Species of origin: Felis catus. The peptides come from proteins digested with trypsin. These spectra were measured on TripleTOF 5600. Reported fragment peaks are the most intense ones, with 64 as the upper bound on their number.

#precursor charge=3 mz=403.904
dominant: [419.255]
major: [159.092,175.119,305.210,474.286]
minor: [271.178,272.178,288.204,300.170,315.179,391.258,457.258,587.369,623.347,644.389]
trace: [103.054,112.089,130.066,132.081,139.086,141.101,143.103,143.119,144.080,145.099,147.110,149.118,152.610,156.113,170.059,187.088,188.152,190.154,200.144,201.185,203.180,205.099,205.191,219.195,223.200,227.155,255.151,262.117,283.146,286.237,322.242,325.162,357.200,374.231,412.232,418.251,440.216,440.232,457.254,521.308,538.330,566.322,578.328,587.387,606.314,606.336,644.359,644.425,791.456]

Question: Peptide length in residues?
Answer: 7 residues long.

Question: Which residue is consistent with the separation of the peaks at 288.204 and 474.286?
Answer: The peaks are 186.082 apart, matching tryptophan (W) with residue mass 186.079.

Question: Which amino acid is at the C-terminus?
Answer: Residue: arginine (R).

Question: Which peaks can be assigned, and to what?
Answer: y1 +R (175.119), y2 +L (288.204), y3 +W (474.286), y4 +I (587.369), y5 +G (644.389), y6 +F (791.456), b1 +[+304.2054]-N (419.255), b2 +F (566.322), b3 +G (623.347), y2-NH3 (271.178), y3-NH3 (457.254), b3-NH3 (606.314), a1 (391.258), a2 (538.330), FG internal (205.099), IW-CO internal (272.178), IW internal (300.170), Imm-W (159.092)

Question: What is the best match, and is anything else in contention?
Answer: [+304.2054]-NFGIWLR [confident, 99%]

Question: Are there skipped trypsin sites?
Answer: No missed cleavages.

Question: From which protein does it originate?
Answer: Large ribosomal subunit protein eL20 (A0ABI8AT15), residues 38 to 44.